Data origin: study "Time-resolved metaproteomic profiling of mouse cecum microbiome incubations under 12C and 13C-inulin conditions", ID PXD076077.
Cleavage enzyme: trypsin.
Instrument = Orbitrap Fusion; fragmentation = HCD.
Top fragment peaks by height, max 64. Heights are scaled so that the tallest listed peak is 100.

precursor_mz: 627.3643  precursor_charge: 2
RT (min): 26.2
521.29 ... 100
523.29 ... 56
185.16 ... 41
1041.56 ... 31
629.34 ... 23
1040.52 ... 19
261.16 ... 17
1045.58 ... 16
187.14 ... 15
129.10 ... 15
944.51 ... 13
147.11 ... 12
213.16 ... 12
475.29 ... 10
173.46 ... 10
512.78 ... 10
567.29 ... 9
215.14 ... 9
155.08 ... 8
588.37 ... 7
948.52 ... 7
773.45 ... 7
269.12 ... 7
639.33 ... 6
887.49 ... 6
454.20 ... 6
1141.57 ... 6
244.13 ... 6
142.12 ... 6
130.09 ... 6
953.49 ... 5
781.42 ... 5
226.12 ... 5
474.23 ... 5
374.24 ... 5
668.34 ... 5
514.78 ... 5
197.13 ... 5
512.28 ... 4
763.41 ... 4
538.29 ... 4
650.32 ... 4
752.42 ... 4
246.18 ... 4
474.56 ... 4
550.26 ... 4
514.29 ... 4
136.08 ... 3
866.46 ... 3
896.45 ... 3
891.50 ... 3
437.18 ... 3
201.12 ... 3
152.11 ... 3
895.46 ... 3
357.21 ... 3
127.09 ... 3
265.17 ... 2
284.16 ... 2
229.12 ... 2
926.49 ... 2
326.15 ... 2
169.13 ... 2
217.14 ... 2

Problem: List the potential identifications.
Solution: LVPGNGQITINK (high, 99%)

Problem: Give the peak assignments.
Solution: 127.09 = internal PG-CO; 129.10 = y1-H2O; 130.09 = y1-NH3; 147.11 = y1; 155.08 = internal PG; 169.13 = internal VP-CO; 185.16 = a2; 187.14 = internal IT-CO; 197.13 = internal VP; 213.16 = b2; 215.14 = internal IT; 244.13 = y2-NH3; 261.16 = y2; 269.12 = internal PGN; 326.15 = internal PGNG; 357.21 = y3-NH3; 374.24 = y3; 454.20 = internal PGNGQ; 475.29 = y4; 512.28 = y10-H2O 2+; 512.78 = y10-NH3 2+; 521.29 = y10 2+; 567.29 = internal PGNGQI; 588.37 = y5; 773.45 = y7; 887.49 = y8; 944.51 = y9